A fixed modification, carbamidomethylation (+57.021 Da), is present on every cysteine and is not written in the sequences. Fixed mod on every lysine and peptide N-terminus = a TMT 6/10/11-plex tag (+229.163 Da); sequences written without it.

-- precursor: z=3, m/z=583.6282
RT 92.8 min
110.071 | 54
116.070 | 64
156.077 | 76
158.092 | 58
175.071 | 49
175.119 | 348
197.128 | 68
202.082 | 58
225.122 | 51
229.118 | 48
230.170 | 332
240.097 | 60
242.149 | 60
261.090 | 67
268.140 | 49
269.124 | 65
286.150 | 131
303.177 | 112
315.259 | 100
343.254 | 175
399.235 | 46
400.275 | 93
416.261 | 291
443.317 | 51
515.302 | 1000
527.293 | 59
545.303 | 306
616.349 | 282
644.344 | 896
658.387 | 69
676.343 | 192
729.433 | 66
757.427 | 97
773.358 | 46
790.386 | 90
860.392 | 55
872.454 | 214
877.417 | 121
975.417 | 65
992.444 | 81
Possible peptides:
#1 IGDELDSNMELQR - very high, 99%
Modifications: only the fixed ones
Molecular formula: C69[13C]4H122N19[15N]O27S
Theoretical neutral mass: 1747.8614 Da
Precursor mass error: +0.8 ppm
Share of listed intensity explained: 89%
Bond coverage: 12 of 12
Protein match: Apoptosis regulator BAX (BAX, Q07812)
Residues: 66-78
Organism: Homo sapiens
Order not fixed by the main ion series: none
Peak identities: 158.092 y1-NH3, 175.119 y1, 202.082 int. SN, 229.118 int. LD, 230.170 intact tag, 242.149 int. LQ, 261.090 int. ME, 286.150 y2-NH3, 303.177 y2, 315.259 a1, 343.254 b1, 399.235 y3-NH3, 400.275 b2, 416.261 y3, 515.302 b3, 527.293 y4-H2O, 545.303 y4, 616.349 a4, 644.344 b4, 676.343 y5, 729.433 a5, 757.427 b5, 773.358 y6-NH3, 790.386 y6, 860.392 y7-NH3, 872.454 b6, 877.417 y7, 975.417 y8-NH3, 992.444 y8

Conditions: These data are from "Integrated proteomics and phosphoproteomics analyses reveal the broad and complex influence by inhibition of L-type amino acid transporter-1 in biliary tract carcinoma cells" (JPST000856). The specimen is from Homo sapiens. The sample: strain: KKU-100; material: biliary tract cancer cells; extract: whole proteome. Proteins were digested with trypsin. The peptides were measured on Q Exactive.